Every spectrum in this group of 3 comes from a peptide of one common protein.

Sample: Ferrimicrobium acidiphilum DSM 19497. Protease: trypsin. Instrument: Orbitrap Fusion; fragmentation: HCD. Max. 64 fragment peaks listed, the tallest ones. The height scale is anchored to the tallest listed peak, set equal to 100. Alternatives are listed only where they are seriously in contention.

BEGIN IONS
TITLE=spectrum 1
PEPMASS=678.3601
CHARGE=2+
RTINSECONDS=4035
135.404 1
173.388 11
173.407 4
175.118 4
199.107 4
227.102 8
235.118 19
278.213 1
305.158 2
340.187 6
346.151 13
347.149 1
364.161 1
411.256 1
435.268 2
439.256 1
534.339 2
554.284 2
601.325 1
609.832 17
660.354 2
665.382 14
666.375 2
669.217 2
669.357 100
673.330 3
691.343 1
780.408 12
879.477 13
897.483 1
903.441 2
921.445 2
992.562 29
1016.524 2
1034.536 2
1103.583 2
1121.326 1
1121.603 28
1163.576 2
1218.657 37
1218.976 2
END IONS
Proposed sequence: HPELVDMVIFR (very strong)
Fragment matches: 669.357 is parent-H2O(2+) | 1218.657 is y10 | 992.562 is y8 | 1121.603 is y9 | 235.118 is b2 | 609.832 is y10(2+) | 665.382 is y5 | 346.151 is b3-H2O | 879.477 is y7 | 780.408 is y6 | 227.102 is int(PE) | 340.187 is int(PEL) | 175.118 is y1 | 199.107 is int(PE-CO) | 673.330 is b6-H2O | 921.445 is b8 | 903.441 is b8-H2O | 435.268 is y3 | 534.339 is y4 | 1016.524 is b9-H2O | 554.284 is int(PELVD) | 1103.583 is y9-H2O | 1034.536 is b9 | 305.158 is y2-NH3 | 691.343 is b6 | 364.161 is b3 | 439.256 is int(PELV) | 601.325 is y10-NH3(2+)

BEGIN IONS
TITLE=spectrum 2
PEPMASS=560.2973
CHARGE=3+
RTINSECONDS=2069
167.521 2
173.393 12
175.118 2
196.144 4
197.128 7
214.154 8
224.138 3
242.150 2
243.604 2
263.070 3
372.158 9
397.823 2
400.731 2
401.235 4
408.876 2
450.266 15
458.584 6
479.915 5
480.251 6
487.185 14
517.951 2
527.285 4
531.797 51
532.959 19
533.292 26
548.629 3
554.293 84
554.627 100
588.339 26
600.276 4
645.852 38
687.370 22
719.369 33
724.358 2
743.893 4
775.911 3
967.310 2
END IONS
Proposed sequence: QIM[+15.9949]DLYVC[+57.0215]LRPVR (very strong)
Fragment matches: 554.627 is parent-H2O(3+) 13C | 554.293 is parent-H2O(3+) | 531.797 is y8(2+) | 645.852 is y10(2+) | 719.369 is y11(2+) | 588.339 is y9(2+) | 687.370 is y11-CH4SO(2+) | 450.266 is y7(2+) | 487.185 is b4-NH3 | 372.158 is b3-NH3 | 214.154 is a2 | 197.128 is int(PV) | 480.251 is y11(3+) 13C | 479.915 is y11(3+) | 600.276 is b5-NH3 | 263.070 is int(M[+15.9949]D) | 775.911 is y12(2+) | 224.138 is b2-H2O | 400.731 is y6(2+) | 242.150 is b2 | 175.118 is y1

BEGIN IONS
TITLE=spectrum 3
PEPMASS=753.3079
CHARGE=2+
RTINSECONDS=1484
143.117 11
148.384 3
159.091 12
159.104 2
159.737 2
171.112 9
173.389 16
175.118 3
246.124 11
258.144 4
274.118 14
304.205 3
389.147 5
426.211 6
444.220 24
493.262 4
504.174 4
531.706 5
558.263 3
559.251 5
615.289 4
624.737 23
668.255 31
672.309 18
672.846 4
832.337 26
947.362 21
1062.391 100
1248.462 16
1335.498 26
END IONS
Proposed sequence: AVSWDDC[+57.0215]GGNPGDR (very strong)
Fragment matches: 1062.391 is b10 | 668.255 is y12(2+) | 1335.498 is y12 | 832.337 is y8 | 444.220 is b4 | 624.737 is y11(2+) | 947.362 is y9 | 672.309 is y7 | 1248.462 is y11 | 274.118 is int(SW) | 159.091 is imm. W | 143.117 is a2 | 246.124 is int(SW-CO) | 171.112 is b2 | 426.211 is b4-H2O | 389.147 is int(SWD) | 559.251 is b5 | 258.144 is b3 | 504.174 is int(SWDD) | 615.289 is y6 | 558.263 is y5 | 175.118 is y1

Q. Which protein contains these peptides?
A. Isocitrate dehydrogenase [NADP] (icd2, A0A0D8FUQ2).

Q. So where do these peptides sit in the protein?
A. QIMDLYVCLRPVR (107-119), HPELVDMVIFR (130-140), AVSWDDCGGNPGDR (241-254).

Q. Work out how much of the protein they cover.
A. 38 of 398 residues, which is 10%.